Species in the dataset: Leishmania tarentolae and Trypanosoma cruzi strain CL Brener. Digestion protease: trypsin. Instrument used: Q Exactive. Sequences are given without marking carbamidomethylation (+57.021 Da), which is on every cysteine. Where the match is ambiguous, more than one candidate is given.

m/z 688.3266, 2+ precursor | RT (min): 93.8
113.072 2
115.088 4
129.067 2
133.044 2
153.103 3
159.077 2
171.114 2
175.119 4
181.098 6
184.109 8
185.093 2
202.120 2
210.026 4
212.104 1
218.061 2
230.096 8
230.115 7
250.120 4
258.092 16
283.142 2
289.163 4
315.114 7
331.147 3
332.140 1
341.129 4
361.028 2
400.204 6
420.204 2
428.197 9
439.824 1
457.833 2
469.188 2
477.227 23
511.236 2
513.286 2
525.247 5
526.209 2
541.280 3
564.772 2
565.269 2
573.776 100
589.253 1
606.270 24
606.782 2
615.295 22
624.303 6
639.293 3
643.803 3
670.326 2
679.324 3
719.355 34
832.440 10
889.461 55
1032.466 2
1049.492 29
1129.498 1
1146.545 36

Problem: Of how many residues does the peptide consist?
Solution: It has 13 residues.

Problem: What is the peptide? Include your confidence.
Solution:
- AGTPCGLLEGMNR (almost certain, 99%)

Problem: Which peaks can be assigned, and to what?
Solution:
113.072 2 ?
115.088 4 ?
129.067 2 b2
133.044 2 imm. C(cam)
153.103 3 ?
159.077 2 int GT
171.114 2 int GL
175.119 4 y1
181.098 6 ?
184.109 8 ?
185.093 2 ?
202.120 2 a3
210.026 4 ?
212.104 1 b3-H2O
218.061 2 int CG
230.096 8 int PC-CO
230.115 7 b3
250.120 4 ?
258.092 16 int PC
283.142 2 ?
289.163 4 y2
315.114 7 int PCG
331.147 3 int CGL
332.140 1 ?
341.129 4 ?
361.028 2 ?
400.204 6 ?
420.204 2 y3
428.197 9 int PCGL
439.824 1 ?
457.833 2 ?
469.188 2 b5-H2O
477.227 23 y4
511.236 2 ?
513.286 2 ?
525.247 5 y9 2+
526.209 2 b6-H2O
541.280 3 int PCGLL
564.772 2 y10-H2O 2+
565.269 2 y10-NH3 2+
573.776 100 y10 2+
589.253 1 ?
606.270 24 y5
606.782 2 ?
615.295 22 y11-H2O 2+
624.303 6 y11 2+
639.293 3 b7-H2O
643.803 3 y12-H2O 2+
670.326 2 int PCGLLE
679.324 3 parent-H2O 2+
719.355 34 y6
832.440 10 y7
889.461 55 y8
1032.466 2 y9-NH3
1049.492 29 y9
1129.498 1 ?
1146.545 36 y10

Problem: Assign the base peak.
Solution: You are looking at y10 2+ at m/z 573.776, which corresponds to the last 10 residues (PCGLLEGMNR), charge 2+.

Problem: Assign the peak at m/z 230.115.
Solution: At m/z 230.115 the ion is b3, which denotes the first 3 residues (AGT), charge 1+.

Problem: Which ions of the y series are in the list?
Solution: y1, y2, y3, y4, y5, y6, y7, y8, y9, y10 and y11.

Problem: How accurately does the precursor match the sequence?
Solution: m/z calculated: 688.3265. Resulting error: +0.2 ppm.